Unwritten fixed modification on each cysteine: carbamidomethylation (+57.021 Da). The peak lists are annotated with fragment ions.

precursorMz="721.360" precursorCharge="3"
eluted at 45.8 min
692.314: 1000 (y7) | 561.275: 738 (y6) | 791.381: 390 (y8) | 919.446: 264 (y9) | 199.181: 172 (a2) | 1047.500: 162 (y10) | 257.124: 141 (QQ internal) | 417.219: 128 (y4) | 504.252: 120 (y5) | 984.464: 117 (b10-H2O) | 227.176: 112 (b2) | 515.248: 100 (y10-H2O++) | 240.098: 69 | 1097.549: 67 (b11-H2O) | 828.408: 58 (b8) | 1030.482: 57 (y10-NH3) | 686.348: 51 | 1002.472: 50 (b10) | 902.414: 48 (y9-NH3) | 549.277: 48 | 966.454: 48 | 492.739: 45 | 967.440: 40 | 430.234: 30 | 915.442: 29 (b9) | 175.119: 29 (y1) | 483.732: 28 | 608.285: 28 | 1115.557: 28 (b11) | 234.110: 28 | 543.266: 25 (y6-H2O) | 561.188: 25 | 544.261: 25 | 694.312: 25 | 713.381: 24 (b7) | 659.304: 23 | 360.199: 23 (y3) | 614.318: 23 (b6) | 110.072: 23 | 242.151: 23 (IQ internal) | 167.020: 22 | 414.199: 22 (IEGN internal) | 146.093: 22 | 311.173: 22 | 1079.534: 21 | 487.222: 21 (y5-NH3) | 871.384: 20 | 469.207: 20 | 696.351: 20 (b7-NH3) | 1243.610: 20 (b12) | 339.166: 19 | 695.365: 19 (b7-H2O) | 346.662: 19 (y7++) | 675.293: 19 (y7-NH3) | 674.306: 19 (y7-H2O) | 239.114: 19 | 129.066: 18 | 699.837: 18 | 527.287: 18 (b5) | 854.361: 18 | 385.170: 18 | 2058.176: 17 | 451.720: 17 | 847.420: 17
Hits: {"IIEGNSVDSSIQQVMGSGGQR": "90%"}
Modifications: none; Molecular formula: C87H148N28O34S; Explained intensity: 83%; Bonds covered: 16 of 20; Source protein: GA-binding protein subunit beta-2 (GABPB2, Q8TAK5); Measured neutral mass: 2161.058 Da

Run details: The sample derives from Homo sapiens. Fragmentation = HCD.